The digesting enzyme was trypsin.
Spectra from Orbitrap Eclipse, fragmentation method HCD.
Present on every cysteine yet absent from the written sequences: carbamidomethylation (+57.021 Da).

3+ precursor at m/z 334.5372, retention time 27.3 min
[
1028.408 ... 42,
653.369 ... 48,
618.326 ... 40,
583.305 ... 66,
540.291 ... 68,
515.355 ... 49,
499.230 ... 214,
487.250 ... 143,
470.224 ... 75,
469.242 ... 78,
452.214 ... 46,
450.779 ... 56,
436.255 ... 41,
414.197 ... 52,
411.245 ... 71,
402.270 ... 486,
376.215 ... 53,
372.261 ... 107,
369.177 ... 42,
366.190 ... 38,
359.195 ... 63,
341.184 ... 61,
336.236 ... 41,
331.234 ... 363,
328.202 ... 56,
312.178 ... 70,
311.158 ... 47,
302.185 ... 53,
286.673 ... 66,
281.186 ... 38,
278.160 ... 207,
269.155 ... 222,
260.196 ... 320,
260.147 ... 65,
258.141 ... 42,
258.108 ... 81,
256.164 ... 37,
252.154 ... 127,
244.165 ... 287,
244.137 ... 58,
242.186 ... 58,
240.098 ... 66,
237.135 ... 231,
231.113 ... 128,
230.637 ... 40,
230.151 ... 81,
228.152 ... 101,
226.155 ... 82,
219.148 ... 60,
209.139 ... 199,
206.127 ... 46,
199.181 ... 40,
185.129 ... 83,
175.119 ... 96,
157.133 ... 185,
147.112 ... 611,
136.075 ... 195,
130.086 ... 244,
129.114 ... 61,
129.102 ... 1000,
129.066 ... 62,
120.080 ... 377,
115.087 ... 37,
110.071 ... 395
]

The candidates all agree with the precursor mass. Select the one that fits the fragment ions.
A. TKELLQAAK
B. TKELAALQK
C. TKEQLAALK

Best fit: C
Matched b and y ions stand at 4 for A, 4 for B and 9 for C.

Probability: 99%
Assigned peaks: 129.10 -> y1-H2O; 147.11 -> y1; 402.27 -> y4; 331.23 -> y3; 260.20 -> y2; 130.09 -> y1-NH3; 487.25 -> b4; 230.15 -> b2; 469.24 -> b4-H2O; 470.22 -> b4-NH3; 583.31 -> b5-NH3; 359.20 -> b3; 341.18 -> b3-H2O; 242.19 -> y2-H2O; 450.78 -> y8²⁺; 515.36 -> y5; 653.37 -> b6-H2O; 256.16 -> int. LAA